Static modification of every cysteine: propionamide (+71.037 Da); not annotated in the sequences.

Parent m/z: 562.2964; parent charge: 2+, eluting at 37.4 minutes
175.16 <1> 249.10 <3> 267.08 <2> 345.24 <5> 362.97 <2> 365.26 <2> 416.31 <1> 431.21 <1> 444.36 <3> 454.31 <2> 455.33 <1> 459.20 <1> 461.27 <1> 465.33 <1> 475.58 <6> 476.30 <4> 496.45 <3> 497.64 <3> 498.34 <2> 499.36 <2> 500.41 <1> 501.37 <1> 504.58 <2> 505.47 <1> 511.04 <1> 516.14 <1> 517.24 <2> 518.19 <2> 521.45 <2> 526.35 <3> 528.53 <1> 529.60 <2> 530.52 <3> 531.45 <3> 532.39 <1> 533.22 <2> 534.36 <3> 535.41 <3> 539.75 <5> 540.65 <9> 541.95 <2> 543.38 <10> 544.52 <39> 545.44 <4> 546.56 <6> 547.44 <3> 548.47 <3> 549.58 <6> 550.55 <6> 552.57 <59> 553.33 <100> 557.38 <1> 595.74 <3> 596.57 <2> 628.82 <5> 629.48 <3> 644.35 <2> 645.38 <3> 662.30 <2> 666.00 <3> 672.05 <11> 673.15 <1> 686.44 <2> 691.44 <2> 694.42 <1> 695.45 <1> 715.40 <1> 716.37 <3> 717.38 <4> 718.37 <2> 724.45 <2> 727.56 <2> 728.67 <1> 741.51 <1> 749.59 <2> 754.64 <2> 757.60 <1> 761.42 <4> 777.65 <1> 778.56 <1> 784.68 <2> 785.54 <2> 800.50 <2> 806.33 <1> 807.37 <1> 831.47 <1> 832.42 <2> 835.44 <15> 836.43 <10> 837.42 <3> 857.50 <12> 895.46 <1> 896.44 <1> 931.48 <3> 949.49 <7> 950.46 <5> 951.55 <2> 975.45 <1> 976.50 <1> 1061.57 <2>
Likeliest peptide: EHGNELVAVR [99%]
PTMs: none | Monoisotopic mass: 1122.5782 Da | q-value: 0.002 | From protein: Glutamine--fructose-6-phosphate aminotransferase [isomerizing] (glmS, Q18CK9) | Taxon: Clostridioides difficile
Explained peaks:
249.10 → b2-H2O
267.08 → b2
345.24 → y3
444.36 → y4
553.33 → p-H2O^2
662.30 → b6-H2O
686.44 → y6
761.42 → b7-H2O
857.50 → y8
931.48 → b9-H2O
949.49 → b9
950.46 → b9 M+1

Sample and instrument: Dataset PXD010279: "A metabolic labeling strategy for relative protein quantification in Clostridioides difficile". Sample from Clostridioides difficile 630. Experimental condition: strain: 630Δerm; material: cells; extract: cytosolic protein fraction; medium: brain heart infusion (BHI) complex medium; time: late exponential phase; internal standard: 15N-labelled cells grown on 15N-CDCM. Digestion enzyme: trypsin. Instrument: LTQ Orbitrap Velos (fragmentation by CID). Fragment m/z values are accurate only to about 0.5.